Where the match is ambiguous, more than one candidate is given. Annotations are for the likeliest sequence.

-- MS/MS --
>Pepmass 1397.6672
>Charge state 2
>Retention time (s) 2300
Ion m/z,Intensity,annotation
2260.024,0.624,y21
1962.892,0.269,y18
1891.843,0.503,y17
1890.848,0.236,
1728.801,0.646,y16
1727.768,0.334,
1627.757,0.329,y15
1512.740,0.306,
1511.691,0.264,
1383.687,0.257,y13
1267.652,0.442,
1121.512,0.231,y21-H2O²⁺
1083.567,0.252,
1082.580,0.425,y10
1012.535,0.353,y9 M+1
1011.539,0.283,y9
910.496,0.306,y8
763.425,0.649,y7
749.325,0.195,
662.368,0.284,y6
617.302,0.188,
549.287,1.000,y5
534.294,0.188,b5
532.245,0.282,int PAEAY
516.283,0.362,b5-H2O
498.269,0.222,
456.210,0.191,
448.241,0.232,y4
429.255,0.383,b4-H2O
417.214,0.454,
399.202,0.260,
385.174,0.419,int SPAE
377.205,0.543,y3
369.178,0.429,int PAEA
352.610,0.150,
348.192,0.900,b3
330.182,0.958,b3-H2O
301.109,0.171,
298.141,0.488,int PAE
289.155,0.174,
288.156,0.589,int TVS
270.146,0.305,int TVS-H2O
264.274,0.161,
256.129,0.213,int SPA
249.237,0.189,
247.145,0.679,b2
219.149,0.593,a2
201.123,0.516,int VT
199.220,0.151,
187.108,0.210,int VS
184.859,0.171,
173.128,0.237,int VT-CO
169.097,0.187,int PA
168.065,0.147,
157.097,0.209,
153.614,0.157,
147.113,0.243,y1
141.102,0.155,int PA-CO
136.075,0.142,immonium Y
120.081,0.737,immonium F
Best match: FVTVSPAEAYTDEDGQ[Deamidated]ATFTITATEK at M+1
How sure: 0.50
Also possible: FVTVSPAEAYTDEDGQATFTITATEK at M+2 (0.40)
From protein: Big-1 domain-containing protein (BIY37_01210, A0A1V6M312)
Species: Candidatus Brocadia
Measured neutral mass: 2793.320 Da (M+1 peak)

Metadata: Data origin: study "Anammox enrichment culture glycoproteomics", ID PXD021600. Species in the dataset: Candidatus Kuenenia stuttgartensis and Candidatus Brocadia sapporoensis. Digestion was done with trypsin. Instrument: Q Exactive, HCD.